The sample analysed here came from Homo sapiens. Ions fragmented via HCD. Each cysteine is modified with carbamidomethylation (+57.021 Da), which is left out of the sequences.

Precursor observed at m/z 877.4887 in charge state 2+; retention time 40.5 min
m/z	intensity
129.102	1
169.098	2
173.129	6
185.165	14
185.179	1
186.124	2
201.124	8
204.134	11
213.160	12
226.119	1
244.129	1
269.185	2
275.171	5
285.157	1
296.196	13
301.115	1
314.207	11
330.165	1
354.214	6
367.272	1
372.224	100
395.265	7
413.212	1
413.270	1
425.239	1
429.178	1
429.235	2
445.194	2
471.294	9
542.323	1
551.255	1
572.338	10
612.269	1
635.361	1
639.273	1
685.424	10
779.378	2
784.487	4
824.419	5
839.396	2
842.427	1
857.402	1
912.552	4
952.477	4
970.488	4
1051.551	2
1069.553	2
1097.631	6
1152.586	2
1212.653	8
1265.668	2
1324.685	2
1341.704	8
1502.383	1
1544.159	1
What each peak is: y(2) at 204.13, y(3) at 275.17, y(4) at 372.22, y(5) at 471.29, y(6) at 572.34, y(7) at 685.42, y(8) at 784.49, y(9) at 912.55, y(11) at 1097.63, y(12) at 1212.65, y(13) at 1341.70, b(2) at 213.16, b(3) at 314.21, b(5) at 542.32, b(8) at 842.43, b(9) at 970.49, b(10) at 1069.55, y(1)-H2O at 129.10, y(2)-H2O at 186.12, y(4)-H2O at 354.21, y(13)-NH3 at 1324.69, b(3)-H2O at 296.20, b(4)-H2O at 395.27, b(8)-H2O at 824.42, b(9)-H2O at 952.48, b(10)-H2O at 1051.55, b(12)-H2O at 1265.67, a(2) at 185.17, internal PA at 169.10, internal VT-CO at 173.13, internal VT at 201.12, internal PAG at 226.12, internal DGQ at 301.12, internal TVQ(+0.98) at 330.17, internal GQQV at 413.21, internal VTVQ(+0.98) at 429.24, internal TVQ(+0.98)D at 445.19
Candidates:
  IVTVQ(+0.98)DGQQVLTVPAGK, probability 0.99
Precursor error: +0.4 ppm | Intensity explained: 92% | Bond coverage: 13 of 16 | From protein: GA-binding protein subunit beta-2 (GABPB2, Q8TAK5) | Taxon: Homo sapiens | Precursor neutral mass: 1752.963 Da | Stretches of unproven order: I1-V2, G7-Q8, G16-K17